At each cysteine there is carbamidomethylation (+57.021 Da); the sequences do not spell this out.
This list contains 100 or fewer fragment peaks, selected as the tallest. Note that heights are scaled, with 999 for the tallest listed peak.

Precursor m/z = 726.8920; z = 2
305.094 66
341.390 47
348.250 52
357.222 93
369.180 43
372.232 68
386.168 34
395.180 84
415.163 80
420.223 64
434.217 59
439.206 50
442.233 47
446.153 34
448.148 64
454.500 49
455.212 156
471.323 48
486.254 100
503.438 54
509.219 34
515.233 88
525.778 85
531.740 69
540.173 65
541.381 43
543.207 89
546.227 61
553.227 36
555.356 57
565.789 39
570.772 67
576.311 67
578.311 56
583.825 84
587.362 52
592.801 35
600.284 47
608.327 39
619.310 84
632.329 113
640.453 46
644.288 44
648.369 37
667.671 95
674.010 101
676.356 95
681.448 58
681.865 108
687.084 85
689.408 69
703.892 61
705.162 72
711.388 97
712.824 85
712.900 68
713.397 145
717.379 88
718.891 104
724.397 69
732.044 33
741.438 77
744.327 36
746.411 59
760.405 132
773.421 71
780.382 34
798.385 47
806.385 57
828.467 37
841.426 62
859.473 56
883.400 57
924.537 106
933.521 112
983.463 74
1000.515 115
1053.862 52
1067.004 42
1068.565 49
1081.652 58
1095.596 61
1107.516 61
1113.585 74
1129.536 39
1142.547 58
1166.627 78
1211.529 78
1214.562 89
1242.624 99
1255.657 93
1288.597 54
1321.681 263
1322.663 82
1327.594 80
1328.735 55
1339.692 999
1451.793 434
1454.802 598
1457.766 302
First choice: IPIEDGSGEVVLS(-h2o)R - good, 85%
PTMs: dehydration on S13
Calculated monoisotopic mass: 1451.7620 Da
Error: +5.1 ppm
Explained intensity: 24%
Backbone bonds with an ion: 8 of 13
Species: Homo sapiens
Precursor neutral mass: 1451.769 Da
Identified fragments:
y3	357.222
internal PIED	455.212
y5	555.356
y7-NH3	724.397
y7	741.438
y8	828.467
y10-NH3	983.463
y10	1000.515
y11	1129.536
y12	1242.624
y13-H2O	1321.681
y13-NH3	1322.663
y13	1339.692

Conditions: Taxon: Homo sapiens. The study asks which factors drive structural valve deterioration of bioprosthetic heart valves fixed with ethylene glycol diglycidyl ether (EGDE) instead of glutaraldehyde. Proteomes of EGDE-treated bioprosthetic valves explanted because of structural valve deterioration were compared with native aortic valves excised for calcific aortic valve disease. Protease used: trypsin. Recorded on maXis.